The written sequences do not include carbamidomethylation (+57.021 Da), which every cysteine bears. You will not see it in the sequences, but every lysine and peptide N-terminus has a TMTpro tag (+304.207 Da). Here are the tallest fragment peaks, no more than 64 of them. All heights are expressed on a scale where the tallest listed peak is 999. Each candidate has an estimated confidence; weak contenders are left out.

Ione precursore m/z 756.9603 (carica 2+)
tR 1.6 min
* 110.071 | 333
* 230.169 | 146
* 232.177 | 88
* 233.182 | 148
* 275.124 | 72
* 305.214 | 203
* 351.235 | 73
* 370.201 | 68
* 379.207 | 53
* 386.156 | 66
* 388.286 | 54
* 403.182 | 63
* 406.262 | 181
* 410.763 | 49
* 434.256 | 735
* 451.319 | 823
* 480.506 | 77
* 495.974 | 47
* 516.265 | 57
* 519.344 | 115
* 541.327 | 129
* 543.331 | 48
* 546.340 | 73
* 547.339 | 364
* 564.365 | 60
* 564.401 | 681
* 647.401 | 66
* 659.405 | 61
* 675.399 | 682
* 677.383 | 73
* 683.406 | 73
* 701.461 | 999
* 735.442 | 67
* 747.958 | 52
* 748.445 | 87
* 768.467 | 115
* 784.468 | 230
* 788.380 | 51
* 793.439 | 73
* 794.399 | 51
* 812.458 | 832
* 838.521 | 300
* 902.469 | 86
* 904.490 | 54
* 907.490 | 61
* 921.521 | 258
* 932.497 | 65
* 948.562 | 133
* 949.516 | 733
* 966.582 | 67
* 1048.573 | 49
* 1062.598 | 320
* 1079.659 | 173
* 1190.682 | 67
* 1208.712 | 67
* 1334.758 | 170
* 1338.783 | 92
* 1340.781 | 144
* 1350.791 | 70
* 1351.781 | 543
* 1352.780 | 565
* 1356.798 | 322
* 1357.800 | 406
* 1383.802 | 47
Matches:
1. EIQHHLK, very likely, 85%
2. ELQHHLK, long shot, 10%
Mass alone cannot separate the I and L versions.
PTMs: only the fixed ones; Elemental formula: C56[13C]14H115N15[15N]4O17; Monoisotopic mass: 1511.9069 Da; Cleavages seen: 6 of 6; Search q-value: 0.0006; Neutral mass: 1511.906 Da
Labelled peaks for the first candidate: y1 at 451.32 | y2 at 564.40 | y3 at 701.46 | y4 at 838.52 | y5 at 966.58 | y6 at 1079.66 | b1 at 434.26 | b2 at 547.34 | b3 at 675.40 | b4 at 812.46 | b5 at 949.52 | b6 at 1062.60 | b5-17 at 932.50 | a1 at 406.26 | a2 at 519.34 | a3 at 647.40 | a5 at 921.52 | precursor-18^2 at 747.96 | precursor-17^2 at 748.45 | int(HH) at 275.12 | int(IQH) at 379.21 | int(QHH) at 403.18 | int(IQHH) at 516.27 | Imm-H at 110.07 | tag ion at 305.21

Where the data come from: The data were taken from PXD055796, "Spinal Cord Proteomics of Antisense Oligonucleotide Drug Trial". Biological source: Homo sapiens. Sample details: run type: fraction series; material: spinal cord tissue; extract: high-pH reversed-phase peptide fraction; fraction: 87. The enzyme used for digestion was trypsin. The instrument in this experiment was Orbitrap Astral; ions were fragmented by HCD.